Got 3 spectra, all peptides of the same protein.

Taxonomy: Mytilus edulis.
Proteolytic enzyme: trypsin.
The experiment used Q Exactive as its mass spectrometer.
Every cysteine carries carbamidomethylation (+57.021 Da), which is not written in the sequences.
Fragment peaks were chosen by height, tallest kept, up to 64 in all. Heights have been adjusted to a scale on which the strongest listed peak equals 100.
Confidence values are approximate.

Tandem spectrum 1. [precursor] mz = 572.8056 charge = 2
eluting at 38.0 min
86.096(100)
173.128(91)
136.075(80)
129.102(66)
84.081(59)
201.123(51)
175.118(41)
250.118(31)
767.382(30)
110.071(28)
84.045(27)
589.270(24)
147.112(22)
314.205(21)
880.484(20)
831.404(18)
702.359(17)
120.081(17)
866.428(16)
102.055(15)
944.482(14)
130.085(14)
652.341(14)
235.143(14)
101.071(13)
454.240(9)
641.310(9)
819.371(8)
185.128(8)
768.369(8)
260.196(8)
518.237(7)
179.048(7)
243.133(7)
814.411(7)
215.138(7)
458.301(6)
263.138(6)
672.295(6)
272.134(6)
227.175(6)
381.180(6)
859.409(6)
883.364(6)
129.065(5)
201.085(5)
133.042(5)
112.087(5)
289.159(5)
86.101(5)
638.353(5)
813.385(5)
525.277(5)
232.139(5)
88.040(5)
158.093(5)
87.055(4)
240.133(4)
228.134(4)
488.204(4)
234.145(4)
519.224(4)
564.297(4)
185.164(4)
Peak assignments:
* 86.096 = Imm-L/I
* 173.128 = a2
* 129.102 = y1-H2O
* 84.081 = Imm-K-NH3
* 201.123 = b2
* 110.071 = Imm-H
* 84.045 = Imm-E-H2O
* 589.270 = y5
* 147.112 = y1
* 314.205 = b3
* 880.484 = y8-CH4SO
* 831.404 = y7
* 702.359 = y6
* 102.055 = Imm-E
* 944.482 = y8
* 130.085 = y1-NH3
* 454.240 = y4-CH4SO
* 185.128 = internal LA
* 518.237 = y4
* 243.133 = internal IE
* 215.138 = internal IE-CO
* 381.180 = y3
* 813.385 = y7-H2O
* 525.277 = y5-CH4SO
* 234.145 = y2
* 564.297 = precursor-NH3^2
Interpretation: TVIELAHM[+15.9949]SK
ID confidence: confident

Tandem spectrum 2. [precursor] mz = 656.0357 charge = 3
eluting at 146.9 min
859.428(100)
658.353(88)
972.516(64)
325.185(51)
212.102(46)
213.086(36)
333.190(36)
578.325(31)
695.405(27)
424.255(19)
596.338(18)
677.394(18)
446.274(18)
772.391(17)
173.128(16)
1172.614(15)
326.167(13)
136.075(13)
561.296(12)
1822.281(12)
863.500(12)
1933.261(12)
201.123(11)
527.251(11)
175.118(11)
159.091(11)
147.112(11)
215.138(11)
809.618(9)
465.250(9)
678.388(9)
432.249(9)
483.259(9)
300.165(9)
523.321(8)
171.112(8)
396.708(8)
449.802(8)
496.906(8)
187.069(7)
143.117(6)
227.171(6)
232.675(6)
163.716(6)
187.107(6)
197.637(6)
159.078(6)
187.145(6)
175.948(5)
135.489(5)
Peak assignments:
* 859.428 = y7
* 658.353 = y5
* 972.516 = y8
* 325.185 = internal PNI
* 212.102 = internal PN
* 213.086 = internal PD
* 333.190 = y2
* 578.325 = b6-H2O
* 695.405 = b7
* 424.255 = internal PNIV
* 596.338 = b6
* 677.394 = b7-H2O
* 446.274 = y3
* 772.391 = y6
* 173.128 = internal SI-CO
* 1172.614 = y10
* 326.167 = internal PDL
* 561.296 = y4
* 863.500 = b9-H2O
* 201.123 = internal SI
* 159.091 = Imm-W
* 147.112 = y1
* 483.259 = b5
* 523.321 = internal PNIVV
* 171.112 = b2
* 143.117 = a2
* 187.107 = internal VS
* 159.078 = internal GT
Interpretation: LGTPNIVVSIISNPDLWK
ID confidence: confident

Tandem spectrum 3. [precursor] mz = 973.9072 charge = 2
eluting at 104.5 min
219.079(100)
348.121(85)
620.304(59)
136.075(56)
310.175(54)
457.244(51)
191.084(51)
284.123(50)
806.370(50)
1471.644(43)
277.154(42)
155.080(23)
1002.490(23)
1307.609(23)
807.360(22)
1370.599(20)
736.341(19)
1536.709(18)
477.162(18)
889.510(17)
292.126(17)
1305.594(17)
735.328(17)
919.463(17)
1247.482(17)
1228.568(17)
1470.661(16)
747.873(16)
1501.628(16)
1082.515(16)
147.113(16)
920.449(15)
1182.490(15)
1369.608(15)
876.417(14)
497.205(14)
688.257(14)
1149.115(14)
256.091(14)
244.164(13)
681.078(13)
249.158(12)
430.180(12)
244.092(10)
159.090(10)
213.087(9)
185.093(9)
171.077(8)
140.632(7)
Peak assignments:
* 219.079 = b2
* 348.121 = b3
* 620.304 = y4
* 136.075 = Imm-Y
* 310.175 = y2
* 457.244 = y3
* 191.084 = a2
* 284.123 = b3-CH4SO
* 806.370 = y6
* 155.080 = b2-CH4SO
* 1002.490 = y8-CH4SO
* 1370.599 = y11 iso1
* 477.162 = b4
* 1305.594 = y11-CH4SO
* 735.328 = y5
* 919.463 = y7
* 1470.661 = y12
* 147.113 = y1
* 1369.608 = y11
* 497.205 = internal ADYF
Interpretation: M[+15.9949]AEETSTDM[+15.9949]IADYFYK
ID confidence: confident

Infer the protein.
TRPM2 (MEDL_43346, A0A8S3TJJ3).

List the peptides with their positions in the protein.
MAEETSTDMIADYFYK (66-81), LGTPNIVVSIISNPDLWK (85-102), TVIELAHMSK (664-673).

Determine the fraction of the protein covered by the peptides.
44/1274 residues (3%).